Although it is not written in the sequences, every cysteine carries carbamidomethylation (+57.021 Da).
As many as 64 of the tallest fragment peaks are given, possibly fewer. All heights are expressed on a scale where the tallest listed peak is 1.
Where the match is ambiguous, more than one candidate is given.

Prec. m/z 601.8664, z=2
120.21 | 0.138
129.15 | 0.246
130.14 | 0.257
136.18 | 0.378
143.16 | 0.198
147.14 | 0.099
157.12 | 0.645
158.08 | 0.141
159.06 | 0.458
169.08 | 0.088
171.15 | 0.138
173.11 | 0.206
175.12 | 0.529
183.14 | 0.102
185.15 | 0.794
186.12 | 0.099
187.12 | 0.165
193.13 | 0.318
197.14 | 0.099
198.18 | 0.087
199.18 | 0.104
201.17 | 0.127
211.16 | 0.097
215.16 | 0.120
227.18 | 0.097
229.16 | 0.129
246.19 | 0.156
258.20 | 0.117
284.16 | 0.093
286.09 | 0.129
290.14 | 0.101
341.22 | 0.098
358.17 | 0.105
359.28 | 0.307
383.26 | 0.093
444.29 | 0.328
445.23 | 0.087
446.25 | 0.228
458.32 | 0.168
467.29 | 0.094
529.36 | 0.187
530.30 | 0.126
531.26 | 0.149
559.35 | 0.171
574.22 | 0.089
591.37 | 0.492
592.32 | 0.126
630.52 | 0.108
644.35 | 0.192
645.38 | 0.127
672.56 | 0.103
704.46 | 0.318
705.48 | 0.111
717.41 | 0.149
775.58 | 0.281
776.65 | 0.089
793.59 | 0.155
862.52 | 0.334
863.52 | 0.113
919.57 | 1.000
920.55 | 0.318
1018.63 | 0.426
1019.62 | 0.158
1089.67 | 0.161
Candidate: LAVGSALFGLVR
Confidence in the match: confident
Also possible: none found
Modifications: none | Elemental formula: C56H95N15O14 | Monoisotopic mass: 1201.7183 Da | Error: -0.0 ppm | Intensity explained: 49% | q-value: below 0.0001 | From protein: UPF0246 protein (MSMEI_3419, I7G302) | Organism: Mycolicibacterium smegmatis | Neutral mass: 1201.718 Da | Order taken from the database: G9-V11
Interpreted peaks:
120.21: immonium F
157.12: a2 or y1-H2O
175.12: y1
185.15: b2
284.16: b3
341.22: b4
444.29: y4
445.23: y4 isotope
591.37: y5
592.32: y5 isotope
704.46: y6
705.48: y6 isotope
775.58: y7
776.65: y7 isotope
862.52: y8
863.52: y8 isotope
919.57: y9
920.55: y9 isotope
1018.63: y10
1019.62: y10 isotope
1089.67: y11

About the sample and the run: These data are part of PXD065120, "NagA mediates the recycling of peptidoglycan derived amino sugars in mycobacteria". Sample source (organism): Mycolicibacterium smegmatis. Conditions of this sample: material: whole cells; medium: Middlebrook 7H9; time: mid-exponential phase (OD600 0.8); genotype: nagA deletion mutant. Proteins were cut into peptides with trypsin. Source instrument: Orbitrap Fusion. Fragment masses are of low resolution, good to about 0.5 m/z.